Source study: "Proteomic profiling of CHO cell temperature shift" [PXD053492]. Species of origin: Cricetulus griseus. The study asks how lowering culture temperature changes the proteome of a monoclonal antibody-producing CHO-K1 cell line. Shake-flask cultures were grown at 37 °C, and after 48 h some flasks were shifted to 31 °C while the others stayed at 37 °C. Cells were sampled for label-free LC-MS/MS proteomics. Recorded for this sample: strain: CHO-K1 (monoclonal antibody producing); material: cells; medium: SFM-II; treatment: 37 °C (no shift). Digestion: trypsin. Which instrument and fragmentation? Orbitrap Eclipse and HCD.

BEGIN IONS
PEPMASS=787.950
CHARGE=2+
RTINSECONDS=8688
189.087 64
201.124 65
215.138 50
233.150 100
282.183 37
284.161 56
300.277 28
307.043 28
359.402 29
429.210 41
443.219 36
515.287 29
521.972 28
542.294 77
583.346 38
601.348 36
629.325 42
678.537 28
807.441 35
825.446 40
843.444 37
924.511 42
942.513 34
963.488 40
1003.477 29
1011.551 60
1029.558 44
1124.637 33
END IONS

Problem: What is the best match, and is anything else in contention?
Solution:
1. LSNQVSTIVSLLSTL: very high

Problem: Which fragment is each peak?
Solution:
233.150,y2
542.294,b5
201.124,b2
189.087,internal ST
1011.551,b10-H2O
215.138,y2-H2O
1029.558,b10
924.511,b9-H2O
629.325,b6
429.210,internal SNQV
825.446,b8-H2O
843.444,b8
443.219,b4
942.513,b9
1124.637,b11-H2O